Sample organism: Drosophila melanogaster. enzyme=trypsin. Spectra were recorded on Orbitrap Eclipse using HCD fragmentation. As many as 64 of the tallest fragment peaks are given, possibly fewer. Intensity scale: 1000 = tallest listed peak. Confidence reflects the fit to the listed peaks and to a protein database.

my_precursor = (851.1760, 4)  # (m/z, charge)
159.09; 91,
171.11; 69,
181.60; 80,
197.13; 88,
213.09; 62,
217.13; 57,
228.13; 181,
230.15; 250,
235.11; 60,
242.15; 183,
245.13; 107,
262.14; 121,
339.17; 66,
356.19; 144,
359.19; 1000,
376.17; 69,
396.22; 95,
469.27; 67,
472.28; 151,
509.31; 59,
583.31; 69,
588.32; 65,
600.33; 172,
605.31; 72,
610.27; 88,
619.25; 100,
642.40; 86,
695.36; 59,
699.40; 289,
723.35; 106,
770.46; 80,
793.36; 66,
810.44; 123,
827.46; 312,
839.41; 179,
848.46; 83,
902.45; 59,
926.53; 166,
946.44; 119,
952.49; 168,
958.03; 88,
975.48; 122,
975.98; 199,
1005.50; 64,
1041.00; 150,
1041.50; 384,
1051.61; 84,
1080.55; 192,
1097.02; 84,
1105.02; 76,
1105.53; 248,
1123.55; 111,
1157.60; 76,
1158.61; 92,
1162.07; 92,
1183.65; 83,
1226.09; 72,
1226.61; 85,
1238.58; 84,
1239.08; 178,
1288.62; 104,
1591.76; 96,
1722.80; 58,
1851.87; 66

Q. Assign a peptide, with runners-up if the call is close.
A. TKPFMSFIQLQMFSRTWDC[+57.0215]AVQVQIPDK
Confidence: 99%
Other possibilities: none close

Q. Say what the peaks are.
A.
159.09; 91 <immonium W>,
171.11; 69 <internal-AV>,
181.60; 80 <?>,
197.13; 88 <?>,
213.09; 62 <internal-PD>,
217.13; 57 <internal-PF-CO>,
228.13; 181 <internal-VQ>,
230.15; 250 <b2>,
235.11; 60 <internal-SF>,
242.15; 183 <internal-IQ>,
245.13; 107 <internal-PF>,
262.14; 121 <y2>,
339.17; 66 <?>,
356.19; 144 <internal-QVQ>,
359.19; 1000 <y3>,
376.17; 69 <internal-PFM>,
396.22; 95 <?>,
469.27; 67 <internal-QVQI>,
472.28; 151 <y4>,
509.31; 59 <?>,
583.31; 69 <y5-NH3>,
588.32; 65 <b10-H2O++>,
600.33; 172 <y5>,
605.31; 72 <b5>,
610.27; 88 <internal-PFMSF>,
619.25; 100 <?>,
642.40; 86 <?>,
695.36; 59 <?>,
699.40; 289 <y6>,
723.35; 106 <internal-PFMSFI>,
770.46; 80 <?>,
793.36; 66 <?>,
810.44; 123 <y7-NH3>,
827.46; 312 <y7>,
839.41; 179 <b7>,
848.46; 83 <?>,
902.45; 59 <?>,
926.53; 166 <y8>,
946.44; 119 <?>,
952.49; 168 <b8>,
958.03; 88 <?>,
975.48; 122 <y16++>,
975.98; 199 <y16++ M+1>,
1005.50; 64 <?>,
1041.00; 150 <y17++>,
1041.50; 384 <?>,
1051.61; 84 <?>,
1080.55; 192 <b9>,
1097.02; 84 <?>,
1105.02; 76 <y18++>,
1105.53; 248 <?>,
1123.55; 111 <?>,
1157.60; 76 <y10>,
1158.61; 92 <y10 M+1>,
1162.07; 92 <?>,
1183.65; 83 <?>,
1226.09; 72 <?>,
1226.61; 85 <?>,
1238.58; 84 <b20++>,
1239.08; 178 <b20++ M+1>,
1288.62; 104 <?>,
1591.76; 96 <?>,
1722.80; 58 <?>,
1851.87; 66 <?>